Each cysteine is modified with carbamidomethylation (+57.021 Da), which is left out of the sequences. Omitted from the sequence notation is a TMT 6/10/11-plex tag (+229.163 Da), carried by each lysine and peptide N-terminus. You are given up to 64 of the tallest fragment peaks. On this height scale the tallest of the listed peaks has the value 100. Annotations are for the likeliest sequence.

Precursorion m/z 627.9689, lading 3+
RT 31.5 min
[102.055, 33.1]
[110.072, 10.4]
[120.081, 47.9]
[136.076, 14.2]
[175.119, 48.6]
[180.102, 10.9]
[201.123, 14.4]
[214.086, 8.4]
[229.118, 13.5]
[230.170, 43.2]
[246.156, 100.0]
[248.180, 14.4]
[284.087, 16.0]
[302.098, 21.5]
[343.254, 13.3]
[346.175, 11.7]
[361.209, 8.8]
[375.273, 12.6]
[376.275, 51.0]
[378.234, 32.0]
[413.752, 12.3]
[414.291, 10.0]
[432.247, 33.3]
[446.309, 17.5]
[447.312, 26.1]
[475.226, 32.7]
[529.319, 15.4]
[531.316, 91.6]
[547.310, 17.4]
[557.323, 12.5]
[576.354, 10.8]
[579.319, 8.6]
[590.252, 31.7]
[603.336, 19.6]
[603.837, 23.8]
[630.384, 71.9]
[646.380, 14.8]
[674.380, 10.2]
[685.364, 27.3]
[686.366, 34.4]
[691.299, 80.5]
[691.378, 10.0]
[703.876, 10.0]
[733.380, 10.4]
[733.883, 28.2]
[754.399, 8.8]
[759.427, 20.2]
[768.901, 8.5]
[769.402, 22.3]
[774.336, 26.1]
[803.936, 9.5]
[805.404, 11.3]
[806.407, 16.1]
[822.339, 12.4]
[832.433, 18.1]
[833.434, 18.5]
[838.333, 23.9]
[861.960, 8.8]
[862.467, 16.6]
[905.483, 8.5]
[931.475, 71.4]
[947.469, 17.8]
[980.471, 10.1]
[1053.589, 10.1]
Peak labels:
  175.119 y1
  246.156 y2
  475.226 y4
  590.252 y5
  691.299 y6
  838.333 y7
  361.209 b1
  432.247 b2
  531.316 b3
  630.384 b4
  759.427 b5
  931.475 b7
  774.336 y7-CH4SO
  201.123 int(VE-CO)
  229.118 int(VE)
  284.087 int(EGD-H2O)
  302.098 int(EGD)
  102.055 immonium E
  230.170 intact tag
Possible identities: {"MAVVEGDLM[Oxidation]TDNDAR": "99%"}
Modified residues: oxidation on M9
Chemical formula: C73[13C]4H129N20[15N]O29S2
Theoretical neutral mass: 1880.8811 Da
Bonds covered: 12 of 14
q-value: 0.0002
Neutral mass: 1880.885 Da
Order not shown by the fragments: G6-D7, N12-D13

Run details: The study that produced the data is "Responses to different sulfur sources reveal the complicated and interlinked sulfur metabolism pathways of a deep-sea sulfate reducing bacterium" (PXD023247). The sample material stems from Oceanidesulfovibrio marinus. Sample details: run type: fraction series; strain: CS1; material: cells. Proteolytic enzyme: trypsin. MS/MS on Q Exactive Plus, fragmentation by HCD.